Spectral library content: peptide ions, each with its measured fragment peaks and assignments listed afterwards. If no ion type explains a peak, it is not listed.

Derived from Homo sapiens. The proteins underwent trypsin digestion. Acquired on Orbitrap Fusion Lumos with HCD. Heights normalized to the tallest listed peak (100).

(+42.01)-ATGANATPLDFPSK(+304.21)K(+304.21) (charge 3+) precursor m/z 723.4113
120.080;6% [F immonium]
141.066;9% [int. TG-H2O]
159.076;13% [int. TG]
183.149;15% [int. PL-CO]
186.087;13% [int. AN]
197.092;33% [b2-H2O+]
199.107;10% [int. TP]
211.144;10% [int. PL]
212.102;6% [int. TGA-H2O]
215.102;10% [b2+]
230.113;10% [int. TGA]
243.108;11% [int. GAN]
254.113;100% [b3-H2O+]
272.123;83% [b3+]
287.134;7% [int. NAT]
305.214;27% [cleaved tag]
314.145;8% [int. GANA]
325.150;11% [b4-H2O+]
326.170;44% [int. PLD]
343.160;39% [b4+]
344.156;22% [int. TGAN]
427.218;8% [int. TPLD]
439.192;10% [b5-H2O+]
451.319;49% [y1+]
457.203;12% [b5+]
473.238;7% [int. PLDF]
485.830;6% [y3++]
510.229;9% [b6-H2O+]
528.240;51% [b6+]
534.356;93% [y4++]
607.890;77% [y5++]
612.261;5% [b7-NH3+]
665.403;32% [y6++]
770.471;92% [y8++]
820.994;13% [y9++]
970.651;10% [y3+]
1067.703;45% [y4+]
1214.772;6% [y5+]
1329.799;6% [y6+]
Est. probability: 0.98

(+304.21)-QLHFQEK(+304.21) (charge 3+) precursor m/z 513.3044
120.080;18% [F immonium]
305.214;12% [cleaved tag]
342.211;58% [b3++]
345.708;6% [y3-H2O++]
405.277;6% [a1+]
415.745;11% [b4++]
433.272;58% [b1+]
451.319;48% [y1+]
479.774;10% [b5++]
496.777;9% [y5++]
507.627;5% [precursor-NH3+++]
518.362;14% [a2+]
544.296;10% [b6++]
546.356;100% [b2+]
562.352;6% [y2-H2O+]
580.362;40% [y2+]
655.420;14% [a3+]
683.415;28% [b3+]
690.407;5% [y3-H2O+]
691.392;29% [y3-NH3+]
708.420;35% [y3+]
802.486;4% [a4+]
830.482;6% [b4+]
855.493;54% [y4+]
958.540;3% [b5+]
992.545;8% [y5+]
Est. probability: 0.99